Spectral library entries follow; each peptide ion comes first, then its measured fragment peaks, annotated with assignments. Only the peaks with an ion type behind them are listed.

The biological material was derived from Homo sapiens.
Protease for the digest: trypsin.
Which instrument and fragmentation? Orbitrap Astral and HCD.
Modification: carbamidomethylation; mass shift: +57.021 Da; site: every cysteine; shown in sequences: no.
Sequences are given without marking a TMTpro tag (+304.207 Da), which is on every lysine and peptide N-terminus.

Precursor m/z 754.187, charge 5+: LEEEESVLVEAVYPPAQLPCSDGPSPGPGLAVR
136.08 = 31 "immonium Y"
175.12 = 24 "y1"
266.15 = 15 "internal PPA"
274.19 = 7 "y2"
297.16 = 19 "internal PAQ"
300.15 = 26 "internal VEA"
306.69 = 24 "y6²⁺"
342.20 = 10 "internal LVE"
345.22 = 8 "y3"
363.10 = 7 "internal CSD"
383.73 = 35 "y8²⁺"
394.21 = 82 "internal PPAQ"
410.24 = 7 "internal PAQL"
418.30 = 18 "b1"
460.15 = 23 "internal PCSD"
507.29 = 42 "internal PPAQL"
517.17 = 12 "internal PCSDG"
547.34 = 22 "b2"
612.38 = 28 "y6"
669.40 = 42 "y7"
676.38 = 36 "b3"
725.36 = 7 "y15-NH3²⁺"
733.85 = 14 "y15²⁺"
766.46 = 100 "y8"
777.43 = 7 "a4"
805.43 = 39 "b4"
853.49 = 12 "y9"
934.47 = 19 "b5"
938.47 = 12 "y19²⁺"
990.55 = 8 "y11-NH3"
1003.49 = 51 "b6-H2O"
1007.56 = 51 "y11"
1021.49 = 39 "b6"
1102.55 = 26 "b7-H2O"
1104.58 = 7 "y12-H2O"
1120.58 = 41 "b7"
1209.63 = 21 "y13"
1233.65 = 14 "b8"
1461.76 = 9 "b10"
Chance of being right: 99%

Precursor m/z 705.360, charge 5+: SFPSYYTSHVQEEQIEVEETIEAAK
110.07 = 11 "immonium H"
120.08 = 11 "immonium F"
136.08 = 41 "immonium Y"
143.08 = 5 "internal AA"
187.14 = 7 "internal TI-CO"
201.12 = 5 "internal EV-CO"
215.14 = 7 "internal TI"
229.12 = 10 "internal EV"
241.08 = 15 "internal EE-H2O"
243.13 = 11 "internal IE"
259.09 = 12 "internal EE"
305.21 = 10 "intact tag"
358.16 = 6 "internal EVE"
371.19 = 6 "internal EQI"
392.25 = 13 "b1"
451.32 = 100 "y1"
511.32 = 5 "a2"
522.36 = 53 "y2"
539.31 = 24 "b2"
593.39 = 42 "y3"
678.83 = 7 "b9-H2O²⁺"
687.83 = 8 "b9²⁺"
701.75 = 12 "parent-H2O⁵⁺"
701.95 = 5 "parent-NH3⁵⁺"
722.44 = 23 "y4"
723.40 = 26 "b4"
737.37 = 22 "b10²⁺"
801.39 = 21 "b11²⁺"
817.52 = 5 "y5-H2O"
835.52 = 6 "y5"
865.92 = 39 "b12²⁺"
886.47 = 9 "b5"
930.44 = 39 "b13²⁺"
985.47 = 7 "b14-H2O²⁺"
985.96 = 13 "b14-NH3²⁺"
994.47 = 62 "b14²⁺"
1051.01 = 15 "b15²⁺"
1107.04 = 5 "b16-NH3²⁺"
1115.53 = 15 "b16²⁺"
1116.04 = 25 "b16²⁺ M+1"
1150.57 = 9 "b7"
1165.07 = 4 "b17²⁺"
1165.57 = 10 "b17²⁺ M+1"
1219.59 = 5 "b8-H2O"
1237.61 = 9 "b8"
Chance of being right: 99%